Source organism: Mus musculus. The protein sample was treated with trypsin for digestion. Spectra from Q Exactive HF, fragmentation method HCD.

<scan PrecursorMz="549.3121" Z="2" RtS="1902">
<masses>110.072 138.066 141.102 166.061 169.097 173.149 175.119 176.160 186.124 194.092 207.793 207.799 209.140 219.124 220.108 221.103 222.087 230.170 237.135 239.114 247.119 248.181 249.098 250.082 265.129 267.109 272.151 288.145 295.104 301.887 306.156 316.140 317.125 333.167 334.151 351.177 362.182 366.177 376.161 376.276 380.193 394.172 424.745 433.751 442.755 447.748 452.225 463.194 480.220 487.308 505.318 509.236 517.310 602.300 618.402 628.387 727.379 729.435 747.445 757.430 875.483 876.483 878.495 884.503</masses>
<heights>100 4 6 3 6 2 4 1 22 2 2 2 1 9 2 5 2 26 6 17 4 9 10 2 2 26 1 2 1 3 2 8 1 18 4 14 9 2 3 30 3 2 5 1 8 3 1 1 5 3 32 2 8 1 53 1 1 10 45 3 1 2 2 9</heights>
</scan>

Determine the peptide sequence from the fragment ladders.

The precursor appears at m/z 549.3121 with charge 2+; its neutral mass is 1096.610 Da.

The y ladder begins at 19.018 (water plus a proton) and is read from the C-terminus:
y1 376.276: +357.258 = K(+229.16)
y2 505.318: +129.042 = E
y3 618.402: +113.084 = L/I
y4 747.445: +129.043 = E
y5 884.503: +137.058 = H
From the end of the y ladder to the whole peptide (MH+): 213.11 = a gap consistent with G + R, or N + V

Start at 1.007 (a proton) and follow the b series from the N-terminus:
b(n) 351.177: +350.170 = a stretch of undetermined residues
b(n) 480.220: +129.043 = E
(MH+ - H2O) less the final b ion: 599.39 = a stretch of undetermined residues

These singly charged ions give only part of the sequence: (213.11 Da)HELEK[TMT6plex]. Any L could be I.

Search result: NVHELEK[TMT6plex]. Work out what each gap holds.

NV weighs 213.111, for the gap of 213.11.
Its calculated mass is 1096.608 Da, and the precursor gives 1096.610.

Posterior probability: 98%
Identified fragments: 110.072 = imm. H, 618.402 = y3, 747.445 = y4, 505.318 = y2, 376.276 = y1, 267.109 = internal HE, 230.170 = whole tag, 186.124 = a2, 333.167 = b3-H2O, 239.114 = internal HE-CO, 351.177 = b3, 249.098 = internal HE-H2O, 729.435 = y4-H2O, 884.503 = y5, 362.182 = internal HEL-H2O, 442.755 = y5(2+), 237.135 = internal VH, 480.220 = b4, 334.151 = b3-NH3, 487.308 = y2-H2O, 380.193 = internal HEL, 366.177 = internal VHE, 509.236 = internal HELE, 463.194 = b4-NH3, 433.751 = y5-H2O(2+), 209.140 = internal VH-CO, 452.225 = a4